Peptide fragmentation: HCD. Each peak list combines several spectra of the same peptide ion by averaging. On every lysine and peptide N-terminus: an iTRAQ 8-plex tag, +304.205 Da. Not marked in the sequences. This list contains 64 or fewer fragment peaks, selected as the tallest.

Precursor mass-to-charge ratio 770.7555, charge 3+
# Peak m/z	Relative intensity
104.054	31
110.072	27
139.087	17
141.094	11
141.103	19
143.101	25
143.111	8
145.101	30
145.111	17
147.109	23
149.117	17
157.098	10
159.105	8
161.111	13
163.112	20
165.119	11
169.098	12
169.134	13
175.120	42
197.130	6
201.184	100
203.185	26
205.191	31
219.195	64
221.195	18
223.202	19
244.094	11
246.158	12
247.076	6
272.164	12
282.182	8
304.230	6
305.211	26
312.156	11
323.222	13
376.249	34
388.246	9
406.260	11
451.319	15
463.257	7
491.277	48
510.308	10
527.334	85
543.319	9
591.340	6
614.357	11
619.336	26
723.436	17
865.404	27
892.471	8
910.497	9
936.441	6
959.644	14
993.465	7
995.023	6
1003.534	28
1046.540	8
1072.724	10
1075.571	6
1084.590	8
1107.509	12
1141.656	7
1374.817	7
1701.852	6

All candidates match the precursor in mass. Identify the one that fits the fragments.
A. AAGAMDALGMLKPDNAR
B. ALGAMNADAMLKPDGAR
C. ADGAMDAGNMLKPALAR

C, i.e. ADGAMDAGNMLKPALAR. b and y ions that find a matching peak: 4 for A, 3 for B and 16 for C.

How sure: high
Fragment assignments:
175.120 y1
246.158 y2
527.334 y5
959.644 y6
1072.724 y7
1374.817 y10
723.436 y11++
910.497 y15++
376.249 b1
491.277 b2
619.336 b4
865.404 b6
936.441 b7
993.465 b8
1107.509 b9
892.471 b12++
510.308 y5-NH3
591.340 a4
244.094 int. DGA
282.182 int. PAL
104.054 immonium M
305.211 intact tag